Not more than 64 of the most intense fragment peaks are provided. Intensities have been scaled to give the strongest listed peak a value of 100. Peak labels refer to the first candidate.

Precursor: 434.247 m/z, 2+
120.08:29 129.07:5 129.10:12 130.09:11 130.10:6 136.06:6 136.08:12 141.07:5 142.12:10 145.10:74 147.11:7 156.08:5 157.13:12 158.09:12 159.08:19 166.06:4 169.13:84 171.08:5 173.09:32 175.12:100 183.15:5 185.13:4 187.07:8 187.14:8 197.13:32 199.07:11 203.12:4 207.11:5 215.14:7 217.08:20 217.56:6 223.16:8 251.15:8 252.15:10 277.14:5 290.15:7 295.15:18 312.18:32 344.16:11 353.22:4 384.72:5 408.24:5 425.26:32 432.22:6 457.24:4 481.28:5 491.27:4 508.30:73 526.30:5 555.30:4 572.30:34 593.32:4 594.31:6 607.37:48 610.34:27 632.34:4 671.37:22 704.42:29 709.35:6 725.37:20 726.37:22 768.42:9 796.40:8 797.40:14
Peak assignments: 175.12 is y1 | 169.13 is a2 | 508.30 is y4-CH4SO | 607.37 is y5-CH4SO | 572.30 is y4 | 425.26 is y3 | 197.13 is b2 | 312.18 is y2 | 704.42 is y6-CH4SO | 671.37 is y5 | 295.15 is y2-NH3 | 158.09 is y1-NH3 | 344.16 is int PVM(+15.99) | 768.42 is y6 | 384.72 is y6++ | 408.24 is y3-NH3
Putative IDs:
1. VPVM(+15.99)LHR | very high
Modified residues: oxidation on M4 | Elemental formula: C38H66N12O9S | Monoisotopic mass: 866.4796 Da | Matched intensity: 51% | Cleavages seen: 6 of 6 | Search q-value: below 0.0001 | Protein match: Threonine--tRNA ligase (thrS, B4ETK6) | Taxon: Proteus mirabilis | Measured neutral mass: 866.479 Da | Order taken from the database: none

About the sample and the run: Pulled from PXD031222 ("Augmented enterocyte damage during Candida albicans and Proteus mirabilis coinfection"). Organisms in this study: Candida albicans and Proteus mirabilis HI4320. The proteins had been digested by trypsin. The peptides were measured on Q Exactive HF.